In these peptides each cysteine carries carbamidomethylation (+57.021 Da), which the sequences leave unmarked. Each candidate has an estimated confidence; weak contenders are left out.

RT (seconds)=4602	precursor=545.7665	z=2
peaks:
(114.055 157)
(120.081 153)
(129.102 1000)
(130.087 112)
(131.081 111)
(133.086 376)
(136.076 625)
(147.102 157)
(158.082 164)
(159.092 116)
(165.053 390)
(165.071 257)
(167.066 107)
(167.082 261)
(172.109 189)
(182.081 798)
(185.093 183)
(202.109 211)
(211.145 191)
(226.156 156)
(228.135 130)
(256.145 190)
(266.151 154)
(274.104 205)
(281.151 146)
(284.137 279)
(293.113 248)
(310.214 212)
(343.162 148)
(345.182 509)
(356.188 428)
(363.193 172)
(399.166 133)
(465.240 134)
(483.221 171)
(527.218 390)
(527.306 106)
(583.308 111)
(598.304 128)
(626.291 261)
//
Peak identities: 182.081 -> y1, 136.076 -> immonium Y, 626.291 -> b5, 343.162 -> b3, 281.151 -> y2, 465.240 -> y4, 399.166 -> DPW internal, 228.135 -> b2, 598.304 -> a5, 159.092 -> immonium W
Plausible peptides:
1. VQDPWPSVY (prob. 99%)
Modified residues: none
Formula: C52H71N11O15
Theoretical neutral mass: 1089.5131 Da
Bond coverage: 5 of 8
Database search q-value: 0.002
Organism: Homo sapiens
Measured neutral mass: 1089.518 Da
Order not shown by the fragments: V1-Q2, P4-W5, P6-S7

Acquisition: Sample source (organism): Homo sapiens. Sample conditions: strain: BT245; material: cells; genotype: H3K27M mutant (parental); health: diffuse midline glioma, H3K27-altered; treatment: untreated; medium: tumour stem medium; extract: HLA class I immunoprecipitation (W6/32). These are peptides measured without any protease digest. Note that the data were acquired on Orbitrap Exploris 480 with HCD fragmentation.